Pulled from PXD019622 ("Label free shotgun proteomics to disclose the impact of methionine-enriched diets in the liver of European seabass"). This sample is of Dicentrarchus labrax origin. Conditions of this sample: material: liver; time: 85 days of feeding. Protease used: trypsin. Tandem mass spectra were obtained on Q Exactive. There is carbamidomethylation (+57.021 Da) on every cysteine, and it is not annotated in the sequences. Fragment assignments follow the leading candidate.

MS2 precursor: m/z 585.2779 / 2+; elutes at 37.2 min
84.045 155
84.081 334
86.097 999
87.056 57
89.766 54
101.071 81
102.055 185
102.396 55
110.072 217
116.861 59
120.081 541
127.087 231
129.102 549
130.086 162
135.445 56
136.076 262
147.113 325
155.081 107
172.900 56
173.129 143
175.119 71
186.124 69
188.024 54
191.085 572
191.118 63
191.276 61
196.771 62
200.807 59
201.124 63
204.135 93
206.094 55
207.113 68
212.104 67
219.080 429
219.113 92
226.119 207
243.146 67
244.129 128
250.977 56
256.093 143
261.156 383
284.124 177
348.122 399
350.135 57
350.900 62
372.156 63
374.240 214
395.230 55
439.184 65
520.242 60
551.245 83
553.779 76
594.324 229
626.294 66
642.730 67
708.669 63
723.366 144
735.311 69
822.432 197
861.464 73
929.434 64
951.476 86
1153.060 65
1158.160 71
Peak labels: E-H2O immonium at 84.045 | K-NH3 immonium at 84.081 | L/I immonium at 86.097 | N immonium at 87.056 | E immonium at 102.055 | y1-H2O at 129.102 | y1-NH3 at 130.086 | Y immonium at 136.076 | y1 at 147.113 | b2-CH4SO at 155.081 | a2 at 191.085 | b2 at 219.080 | y2-H2O at 243.146 | y2-NH3 at 244.129 | y2 at 261.156 | b3-CH4SO at 284.124 | b3 at 348.122 | int EGY at 350.135 | y3 at 374.240 | y5 at 594.324 | y6 at 723.366 | y7 at 822.432 | y8 at 951.476
Best match: M(+15.99)AEVEGYINK [secure]
Chemical formula: C50H80N12O18S | Error: -1.9 ppm | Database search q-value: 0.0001 | Organism: Dicentrarchus labrax | Order not fixed by the main ion series: M1-A2, G6-Y7